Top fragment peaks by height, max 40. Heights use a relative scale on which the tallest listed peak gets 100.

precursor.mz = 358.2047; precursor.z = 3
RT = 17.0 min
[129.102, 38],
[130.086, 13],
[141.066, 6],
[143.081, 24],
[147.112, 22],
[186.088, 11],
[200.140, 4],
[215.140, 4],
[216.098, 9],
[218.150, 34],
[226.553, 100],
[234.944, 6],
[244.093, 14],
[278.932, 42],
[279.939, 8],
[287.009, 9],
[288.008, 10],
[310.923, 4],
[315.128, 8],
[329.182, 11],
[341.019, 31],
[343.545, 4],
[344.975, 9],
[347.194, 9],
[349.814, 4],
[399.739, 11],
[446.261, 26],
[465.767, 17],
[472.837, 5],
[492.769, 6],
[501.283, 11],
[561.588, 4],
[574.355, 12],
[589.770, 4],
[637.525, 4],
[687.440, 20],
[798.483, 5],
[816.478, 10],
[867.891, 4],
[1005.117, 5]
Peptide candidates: {"AANELKVEAK": "firm"}
Mods: none; Molecular formula: C46H81N13O16; Theoretical neutral mass: 1071.5924 Da; Precursor error: -0.1 ppm; Bond coverage: 9 of 9; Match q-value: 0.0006; Organism: Fervidobacterium changbaicum; Measured neutral mass: 1071.592 Da; Order not shown by the fragments: none
What each peak is: 129.102: y1-H2O+, 130.086: y1-NH3+, 143.081: b2+, 147.112: y1+, 200.140: y2-H2O+, 218.150: y2+, 315.128: internal ANE, 329.182: y3-H2O+, 347.194: y3+, 399.739: y7-H2O++, 446.261: y4+, 465.767: y8++, 492.769: y9-NH3++, 501.283: y9++, 574.355: y5+, 687.440: y6+, 816.478: y7+

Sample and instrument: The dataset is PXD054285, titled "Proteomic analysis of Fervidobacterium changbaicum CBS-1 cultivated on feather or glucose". The sample material stems from Fervidobacterium changbaicum. Sample details: strain: CBS-1; genome: CP026721. Digestion: trypsin. The data come from Orbitrap Exploris 480.